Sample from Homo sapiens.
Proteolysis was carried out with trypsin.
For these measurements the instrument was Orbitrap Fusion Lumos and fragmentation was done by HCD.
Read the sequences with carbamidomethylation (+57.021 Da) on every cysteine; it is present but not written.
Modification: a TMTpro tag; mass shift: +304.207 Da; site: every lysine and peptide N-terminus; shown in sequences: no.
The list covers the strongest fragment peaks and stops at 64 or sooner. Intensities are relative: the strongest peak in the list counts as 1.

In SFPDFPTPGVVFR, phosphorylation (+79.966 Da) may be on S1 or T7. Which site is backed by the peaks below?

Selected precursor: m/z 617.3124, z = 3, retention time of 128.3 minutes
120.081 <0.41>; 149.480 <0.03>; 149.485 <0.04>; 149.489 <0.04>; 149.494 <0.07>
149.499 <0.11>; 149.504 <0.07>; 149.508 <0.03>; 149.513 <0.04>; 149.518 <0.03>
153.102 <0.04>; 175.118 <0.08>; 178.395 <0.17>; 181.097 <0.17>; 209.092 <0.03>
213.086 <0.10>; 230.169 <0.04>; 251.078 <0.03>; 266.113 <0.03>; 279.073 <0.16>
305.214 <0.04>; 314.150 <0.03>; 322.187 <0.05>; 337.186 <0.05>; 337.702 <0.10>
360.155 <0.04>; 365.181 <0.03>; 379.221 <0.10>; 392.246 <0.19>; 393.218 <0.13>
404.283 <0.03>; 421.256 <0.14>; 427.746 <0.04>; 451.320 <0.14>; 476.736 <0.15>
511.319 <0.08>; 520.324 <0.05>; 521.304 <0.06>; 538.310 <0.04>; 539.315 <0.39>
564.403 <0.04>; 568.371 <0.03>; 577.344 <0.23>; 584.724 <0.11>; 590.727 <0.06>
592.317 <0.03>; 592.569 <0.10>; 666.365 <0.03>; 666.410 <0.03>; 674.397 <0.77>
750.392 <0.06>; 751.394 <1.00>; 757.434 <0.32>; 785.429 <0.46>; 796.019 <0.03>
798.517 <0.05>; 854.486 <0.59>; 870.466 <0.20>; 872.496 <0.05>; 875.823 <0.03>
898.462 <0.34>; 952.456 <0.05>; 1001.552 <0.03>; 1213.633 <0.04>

Compatible with b2 at 539.315, b4 at 751.394 and b5 at 898.462: T7. Not compatible: S1. The location is T7: SFPDFPT[+79.9663]PGVVFR.

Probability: 0.99
Annotated peaks: immonium F at 120.081; y1 at 175.118; internal PD at 213.086; internal PT[+79.9663]-CO at 251.078; internal PT[+79.9663] at 279.073; whole tag at 305.214; y2 at 322.187; y6²⁺ at 337.702; internal FPD at 360.155; y7-H3PO4²⁺ at 379.221; b1 at 392.246; y3 at 421.256; y8-H3PO4²⁺ at 427.746; y8²⁺ at 476.736; a2 at 511.319; y4 at 520.324; b2-H2O at 521.304; b2 at 539.315; y5 at 577.344; y6 at 674.397; b4 at 751.394; y7-H3PO4 at 757.434; y8-H3PO4 at 854.486; a5 at 870.466; b5 at 898.462; y8 at 952.456; y9-H3PO4 at 1001.552; y11-H3PO4 at 1213.633